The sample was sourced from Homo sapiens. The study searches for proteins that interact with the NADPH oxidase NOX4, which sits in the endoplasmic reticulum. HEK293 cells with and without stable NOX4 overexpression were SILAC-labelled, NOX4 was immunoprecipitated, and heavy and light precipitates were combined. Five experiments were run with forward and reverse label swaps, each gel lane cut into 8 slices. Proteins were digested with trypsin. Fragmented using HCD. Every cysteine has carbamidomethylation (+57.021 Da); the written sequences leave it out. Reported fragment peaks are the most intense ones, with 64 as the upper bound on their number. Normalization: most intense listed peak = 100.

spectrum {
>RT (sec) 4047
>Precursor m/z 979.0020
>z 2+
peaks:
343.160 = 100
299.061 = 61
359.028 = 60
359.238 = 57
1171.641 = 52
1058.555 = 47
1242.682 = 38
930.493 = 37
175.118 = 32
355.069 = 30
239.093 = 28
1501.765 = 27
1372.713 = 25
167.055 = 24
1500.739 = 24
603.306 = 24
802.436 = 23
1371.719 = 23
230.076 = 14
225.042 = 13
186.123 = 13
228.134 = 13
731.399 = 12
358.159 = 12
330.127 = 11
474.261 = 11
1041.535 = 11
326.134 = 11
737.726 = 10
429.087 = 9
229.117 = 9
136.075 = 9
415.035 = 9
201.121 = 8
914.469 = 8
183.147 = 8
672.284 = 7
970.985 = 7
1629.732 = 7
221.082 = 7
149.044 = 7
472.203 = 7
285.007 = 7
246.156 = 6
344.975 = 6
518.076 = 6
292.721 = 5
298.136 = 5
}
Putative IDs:
* LNDLEEALQQAKEDLAR selected as M+1 [probable, 90%]
Modifications: none
Molecular formula: C82H138N24O31
Explained intensity: 62%
Bonds covered: 15 of 16
Protein match: Keratin, type II cytoskeletal 2 epidermal (KRT2, P35908)
Taxon: Homo sapiens
Ion assignments: y1 at 175.118 | int DL-CO at 201.121 | b2 at 228.134 | int DL at 229.117 | int ND at 230.076 | y2 at 246.156 | b3-NH3 at 326.134 | int EEA at 330.127 | b3 at 343.160 | int DLE at 358.159 | y3 at 359.238 | int NDLE at 472.203 | y4 at 474.261 | y5 at 603.306 | y6 at 731.399 | y7 at 802.436 | y8 at 930.493 | y9-NH3 at 1041.535 | y9 at 1058.555 | y10 at 1171.641 | y11 at 1242.682 | y12 at 1371.719 | y12 isotope at 1372.713 | y13 at 1500.739